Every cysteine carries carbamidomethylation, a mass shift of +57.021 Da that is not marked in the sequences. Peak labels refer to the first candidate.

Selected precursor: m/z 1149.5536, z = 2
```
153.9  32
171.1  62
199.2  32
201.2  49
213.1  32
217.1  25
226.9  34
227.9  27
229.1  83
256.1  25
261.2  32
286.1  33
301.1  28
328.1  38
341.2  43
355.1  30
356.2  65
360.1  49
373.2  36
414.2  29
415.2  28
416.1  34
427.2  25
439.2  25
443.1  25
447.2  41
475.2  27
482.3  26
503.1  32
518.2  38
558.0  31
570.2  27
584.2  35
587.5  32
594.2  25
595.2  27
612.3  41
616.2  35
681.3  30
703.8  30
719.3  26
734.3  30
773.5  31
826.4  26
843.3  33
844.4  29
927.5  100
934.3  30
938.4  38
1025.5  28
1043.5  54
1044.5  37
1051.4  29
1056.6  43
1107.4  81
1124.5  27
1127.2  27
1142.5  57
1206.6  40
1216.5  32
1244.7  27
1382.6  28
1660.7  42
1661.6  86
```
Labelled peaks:
  201.2 a2
  229.1 b2
  360.1 b3
  447.2 y4
  1107.4 y10
  1206.6 y11
Peptide: VEMITPEEYVGTLM[Oxidation]ELGQSR [90%]
Mods: oxidation on M14
Precursor error: +0.3 ppm
Explained intensity: 14%
Backbone bonds with an ion: 5 of 19
Observed mass: 2297.093 Da
Stretches of unproven order: V1-E2, I4-Y9, G11-L16, G17-R20

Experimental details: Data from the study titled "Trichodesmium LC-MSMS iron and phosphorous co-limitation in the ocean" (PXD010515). Organism(s): Trichodesmium erythraeum IMS101. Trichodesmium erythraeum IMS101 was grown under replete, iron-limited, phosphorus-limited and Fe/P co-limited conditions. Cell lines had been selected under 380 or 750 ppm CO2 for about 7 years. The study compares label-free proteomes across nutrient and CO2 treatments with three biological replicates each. Sample details: strain: IMS101. Enzymatic digestion was performed using trypsin. Data were collected on Orbitrap Fusion. Fragment tolerance: 0.5 m/z.